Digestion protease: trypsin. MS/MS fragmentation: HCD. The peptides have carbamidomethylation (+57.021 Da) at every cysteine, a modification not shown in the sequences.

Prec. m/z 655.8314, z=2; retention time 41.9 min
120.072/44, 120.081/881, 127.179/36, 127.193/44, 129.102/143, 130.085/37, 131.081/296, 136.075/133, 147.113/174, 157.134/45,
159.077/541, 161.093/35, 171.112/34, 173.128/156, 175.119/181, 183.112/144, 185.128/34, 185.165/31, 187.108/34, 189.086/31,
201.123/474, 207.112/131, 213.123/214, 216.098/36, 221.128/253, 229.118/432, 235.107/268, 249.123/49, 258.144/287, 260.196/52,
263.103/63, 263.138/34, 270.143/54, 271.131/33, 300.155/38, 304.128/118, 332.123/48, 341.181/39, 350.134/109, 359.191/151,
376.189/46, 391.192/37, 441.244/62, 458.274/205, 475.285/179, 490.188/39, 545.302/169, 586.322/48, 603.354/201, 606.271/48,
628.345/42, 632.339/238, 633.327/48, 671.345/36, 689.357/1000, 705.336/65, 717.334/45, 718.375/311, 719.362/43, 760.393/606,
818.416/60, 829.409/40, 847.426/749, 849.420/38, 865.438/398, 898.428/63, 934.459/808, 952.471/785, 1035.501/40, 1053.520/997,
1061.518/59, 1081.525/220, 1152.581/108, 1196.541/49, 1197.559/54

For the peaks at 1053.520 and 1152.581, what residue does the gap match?
It works out to 99.061, which fits valine (V) (residue mass 99.068).

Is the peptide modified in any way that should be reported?
No modification to report.

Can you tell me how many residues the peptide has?
The peptide is 12 residues long.

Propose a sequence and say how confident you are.
SAVTSFDQSQLK
Reliability: 99%

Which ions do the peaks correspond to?
y9 1053.520
imm. F 120.081
y8-18 934.459
y8 952.471
y7-18 847.426
b2 159.077
internal VT 201.123
y7 865.438
y6 718.375
a2 131.081
b3 258.144
internal SF 235.107
y4 475.285
y1 147.113
internal VT-28 173.128
b4 359.191
internal VT-18 183.112
y1-18 129.102
internal SF-28 207.112
internal SFD 350.134
y10 1152.581
internal FD 263.103
y2 260.196
y5-17 586.322
internal SFD-18 332.123
y9-18 1035.501
b4-18 341.181
y1-17 130.085
internal QS 216.098
internal TS-28 161.093
internal AV 171.112
internal TS 189.086

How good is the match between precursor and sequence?
Calculated m/z: 655.8330; error: -2.4 ppm.

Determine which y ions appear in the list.
y1, y2, y4, y6, y7, y8, y9 and y10.